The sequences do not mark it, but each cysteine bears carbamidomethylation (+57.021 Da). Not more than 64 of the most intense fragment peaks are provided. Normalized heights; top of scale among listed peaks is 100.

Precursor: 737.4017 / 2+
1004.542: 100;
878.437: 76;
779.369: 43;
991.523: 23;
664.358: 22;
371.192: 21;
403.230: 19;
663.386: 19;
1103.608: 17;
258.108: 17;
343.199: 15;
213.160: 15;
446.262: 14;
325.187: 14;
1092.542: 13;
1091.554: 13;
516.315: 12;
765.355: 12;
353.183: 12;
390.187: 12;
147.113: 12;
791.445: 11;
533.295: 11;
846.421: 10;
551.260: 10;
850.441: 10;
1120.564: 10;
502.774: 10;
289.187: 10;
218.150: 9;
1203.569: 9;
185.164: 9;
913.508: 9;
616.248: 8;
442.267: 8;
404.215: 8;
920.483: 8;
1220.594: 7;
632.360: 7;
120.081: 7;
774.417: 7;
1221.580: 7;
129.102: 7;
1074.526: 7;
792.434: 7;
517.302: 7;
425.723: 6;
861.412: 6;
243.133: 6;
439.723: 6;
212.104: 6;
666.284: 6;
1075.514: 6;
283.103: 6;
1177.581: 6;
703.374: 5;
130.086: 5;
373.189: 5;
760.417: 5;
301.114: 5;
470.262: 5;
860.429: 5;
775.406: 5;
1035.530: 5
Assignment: EAGLVPFQVSPTTK
How sure: 0.99
Mods: none; Molecular formula: C67H108N16O21; Error: +0.9 ppm; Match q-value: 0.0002; Protein match: DNA, SC020 (AO090020000640, Q2U3S3); Organism: Aspergillus oryzae; Neutral mass: 1472.789 Da
Marked peaks: 147.113 y1, 446.262 y4, 533.295 y5, 632.360 y6, 760.417 y7, 1004.542 y9, 502.774 y9++, 1103.608 y10, 258.108 b3, 371.192 b4, 470.262 b5, 129.102 y1-H2O, 130.086 y1-NH3, 353.183 b4-H2O, 343.199 a4, 442.267 a5, 373.189 internal PFQ, 120.081 Imm-F
Likely also present: LGEHNIDVLEGNEQFINAAK (3+), giving 218.150 y2, 289.187 y3, 403.230 y4, 516.315 y5, 551.260 b5, 663.386 y6, 779.369 b7, 791.445 y7, 878.437 b8, 920.483 y8, 991.523 b9, 1091.554 y10, 1120.564 b10, 1177.581 b11, 1220.594 y11

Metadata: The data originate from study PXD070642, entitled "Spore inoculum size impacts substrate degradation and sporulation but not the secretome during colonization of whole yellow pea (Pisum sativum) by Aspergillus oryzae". The study's record names Lathyrus oleraceus and Aspergillus oryzae RIB40. Experimental condition: material: aqueous extract of colonized pea; time: 7 days; medium: whole yellow pea (solid-state fermentation). Digestion enzyme: trypsin. Analysis was carried out on Orbitrap Exploris 480.